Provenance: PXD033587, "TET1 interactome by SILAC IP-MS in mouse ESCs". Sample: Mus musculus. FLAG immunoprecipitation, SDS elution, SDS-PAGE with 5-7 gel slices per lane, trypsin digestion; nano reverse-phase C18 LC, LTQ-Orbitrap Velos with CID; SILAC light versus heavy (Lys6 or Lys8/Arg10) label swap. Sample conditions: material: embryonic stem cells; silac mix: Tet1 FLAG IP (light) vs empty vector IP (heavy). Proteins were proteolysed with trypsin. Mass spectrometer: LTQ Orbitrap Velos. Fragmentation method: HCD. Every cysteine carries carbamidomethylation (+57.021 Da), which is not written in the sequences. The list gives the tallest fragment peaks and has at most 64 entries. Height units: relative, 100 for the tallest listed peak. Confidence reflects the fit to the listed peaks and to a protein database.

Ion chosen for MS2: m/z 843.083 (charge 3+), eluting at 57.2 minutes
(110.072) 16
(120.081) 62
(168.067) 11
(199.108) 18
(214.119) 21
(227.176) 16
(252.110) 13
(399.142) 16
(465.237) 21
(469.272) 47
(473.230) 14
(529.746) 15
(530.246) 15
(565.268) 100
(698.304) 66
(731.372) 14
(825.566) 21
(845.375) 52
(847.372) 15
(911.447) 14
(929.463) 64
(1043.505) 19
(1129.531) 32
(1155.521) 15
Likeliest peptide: NHM[Oxidation]WIFVNALIENPTFDSQTK[Label:13C(6)]
Reliability: almost certain
Other contenders: none in contention
Mods: oxidation on M3 and a heavy SILAC label on K21
Elemental formula: C108[13C]6H169N29O34S
Calculated monoisotopic mass: 2526.2309 Da
Matched intensity: 91%
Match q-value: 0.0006
Organism: Mus musculus
Explained peaks: b(9)^2 at 565.268 | b(5) at 698.304 | y(8) at 929.463 | Imm-F at 120.081 | b(6) at 845.375 | y(4) at 469.272 | b(9) at 1129.531 | VN internal at 214.119 | y(8)^2 at 465.237 | y(9) at 1043.505 | PT internal at 199.108 | LI internal at 227.176 | b(3) at 399.142 | Imm-H at 110.072 | b(8)^2 M+1 at 530.246 | b(8)^2 at 529.746 | y(10)-17 at 1155.521 | y(6) at 731.372 | y(8)-18 at 911.447 | b(2) at 252.110